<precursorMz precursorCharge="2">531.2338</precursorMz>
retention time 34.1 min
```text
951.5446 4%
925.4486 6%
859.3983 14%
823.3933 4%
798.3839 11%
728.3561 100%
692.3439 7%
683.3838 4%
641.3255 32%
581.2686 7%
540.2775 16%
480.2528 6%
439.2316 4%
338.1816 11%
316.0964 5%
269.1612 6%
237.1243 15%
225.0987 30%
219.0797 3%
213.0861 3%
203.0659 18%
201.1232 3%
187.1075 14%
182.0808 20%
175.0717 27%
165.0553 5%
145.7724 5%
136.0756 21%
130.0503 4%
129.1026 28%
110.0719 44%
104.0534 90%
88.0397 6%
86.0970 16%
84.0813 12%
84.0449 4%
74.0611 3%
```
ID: DSMSTTRTY, probability 0.99
Mods: none; Precursor mass error: +3.3 ppm; Bonds covered: 6 of 8; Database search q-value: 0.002; From protein: Cullin-associated NEDD8-dissociated protein 1 (CAND1, Q86VP6); Residues: 226-234; Neutral mass: 1060.453 Da; Stretches of unproven order: D1-S2, R7-T8
Fragment assignments:
  182.0808 y1
  439.2316 y3
  540.2775 y4
  641.3255 y5
  728.3561 y6
  859.3983 y7
  203.0659 b2
  316.0964 b3-H2O
  88.0397 a1
  175.0717 a2
  219.0797 internal-SM
  74.0611 imm T
  104.0534 imm M
  136.0756 imm Y

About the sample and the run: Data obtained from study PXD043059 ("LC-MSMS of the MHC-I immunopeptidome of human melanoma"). The specimen is from Homo sapiens. Recorded for this sample: extract: MHC class I immunoprecipitated peptides. Protease treatment was omitted before the peptides were measured. Instrument: orbitrap.